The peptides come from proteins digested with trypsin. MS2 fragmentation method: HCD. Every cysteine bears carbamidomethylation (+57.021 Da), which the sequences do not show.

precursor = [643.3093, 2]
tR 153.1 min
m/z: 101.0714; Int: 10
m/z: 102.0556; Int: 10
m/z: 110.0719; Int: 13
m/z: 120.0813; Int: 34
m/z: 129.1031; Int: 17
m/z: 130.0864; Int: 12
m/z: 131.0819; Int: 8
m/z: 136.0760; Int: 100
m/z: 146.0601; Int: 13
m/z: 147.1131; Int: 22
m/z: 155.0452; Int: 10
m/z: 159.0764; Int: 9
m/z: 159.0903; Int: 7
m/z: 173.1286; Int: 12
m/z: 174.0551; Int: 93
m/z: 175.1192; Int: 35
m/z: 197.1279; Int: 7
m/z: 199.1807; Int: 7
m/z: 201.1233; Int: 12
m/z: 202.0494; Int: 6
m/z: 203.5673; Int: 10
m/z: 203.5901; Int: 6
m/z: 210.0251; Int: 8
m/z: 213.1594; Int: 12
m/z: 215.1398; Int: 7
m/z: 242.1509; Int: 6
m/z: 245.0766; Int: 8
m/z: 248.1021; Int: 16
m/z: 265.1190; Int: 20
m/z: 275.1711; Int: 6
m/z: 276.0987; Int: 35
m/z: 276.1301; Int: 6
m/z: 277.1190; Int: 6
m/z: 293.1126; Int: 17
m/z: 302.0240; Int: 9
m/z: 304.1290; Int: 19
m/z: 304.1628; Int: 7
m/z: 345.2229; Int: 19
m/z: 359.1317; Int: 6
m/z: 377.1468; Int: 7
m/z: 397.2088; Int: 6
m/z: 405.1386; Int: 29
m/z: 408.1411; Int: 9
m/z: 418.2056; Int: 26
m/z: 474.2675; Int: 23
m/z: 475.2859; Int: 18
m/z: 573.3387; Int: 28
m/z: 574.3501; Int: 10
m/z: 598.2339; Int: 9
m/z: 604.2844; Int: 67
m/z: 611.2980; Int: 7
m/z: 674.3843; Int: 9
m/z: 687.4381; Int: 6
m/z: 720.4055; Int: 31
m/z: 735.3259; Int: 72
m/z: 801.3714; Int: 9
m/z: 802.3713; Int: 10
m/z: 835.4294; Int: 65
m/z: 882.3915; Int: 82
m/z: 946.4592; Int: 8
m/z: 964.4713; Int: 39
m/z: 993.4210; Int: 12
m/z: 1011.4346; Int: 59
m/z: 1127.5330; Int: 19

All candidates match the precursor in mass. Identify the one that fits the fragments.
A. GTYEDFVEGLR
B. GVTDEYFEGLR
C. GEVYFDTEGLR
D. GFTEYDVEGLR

Choice A (GTYEDFVEGLR). Tally of matched b and y ions: 9 for A, 3 for B, 3 for C and 4 for D.

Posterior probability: 0.99
Peak annotations:
- Imm-E, 102.0556
- Imm-F, 120.0813
- a2, 131.0819
- Imm-Y, 136.0760
- b2, 159.0764
- y1, 175.1192
- b3-H2O, 304.1290
- y3, 345.2229
- internal YED, 408.1411
- y4, 474.2675
- y5, 573.3387
- y6, 720.4055
- y7, 835.4294
- y8-H2O, 946.4592
- y8, 964.4713
- y9, 1127.5330